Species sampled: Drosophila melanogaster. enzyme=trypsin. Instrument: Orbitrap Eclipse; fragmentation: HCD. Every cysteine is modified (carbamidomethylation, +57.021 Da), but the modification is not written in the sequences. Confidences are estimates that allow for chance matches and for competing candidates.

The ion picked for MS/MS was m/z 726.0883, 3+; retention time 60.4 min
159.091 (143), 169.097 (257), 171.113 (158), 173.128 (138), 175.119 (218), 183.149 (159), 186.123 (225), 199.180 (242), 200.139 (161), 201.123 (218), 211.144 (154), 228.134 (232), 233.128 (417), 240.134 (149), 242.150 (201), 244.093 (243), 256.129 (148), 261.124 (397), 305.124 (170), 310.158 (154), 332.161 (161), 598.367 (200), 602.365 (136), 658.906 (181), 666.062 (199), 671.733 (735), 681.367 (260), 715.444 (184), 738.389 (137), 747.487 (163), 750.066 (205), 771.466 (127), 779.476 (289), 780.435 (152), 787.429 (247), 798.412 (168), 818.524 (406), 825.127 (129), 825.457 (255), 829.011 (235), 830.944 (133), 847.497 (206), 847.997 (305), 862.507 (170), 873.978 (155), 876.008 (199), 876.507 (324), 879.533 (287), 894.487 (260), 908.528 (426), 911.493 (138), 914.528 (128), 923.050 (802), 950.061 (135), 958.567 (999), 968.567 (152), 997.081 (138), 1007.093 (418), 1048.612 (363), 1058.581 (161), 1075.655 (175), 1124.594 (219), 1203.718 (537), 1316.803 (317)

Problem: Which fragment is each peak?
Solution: y6+ (747.487), y7+ +A (818.524), y9+ +EK (1075.655), y11+ +GA (1203.718), y11++ (602.365), y12+ +L (1316.803), y12++ (658.906), y13++ +I (715.444), y14++ +Q (779.476), y15++ +V (829.011), y16++ +T (879.533), y17++ +S (923.050), y18++ +A (958.567), y19++ +P (1007.093), y19+++ (671.733), b2+ +YP (261.124), b3+ +A (332.161), y18-NH3++ (950.061), a2+ (233.128), int. PA (169.097), int. LG (171.113), int. TV-CO (173.128), int. KA (200.139), int. TV (201.123), int. VQ (228.134), int. QI (242.150), int. PAS (256.129)

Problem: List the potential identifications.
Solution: {"YPASTVQILGAEKALFRALK": 0.99}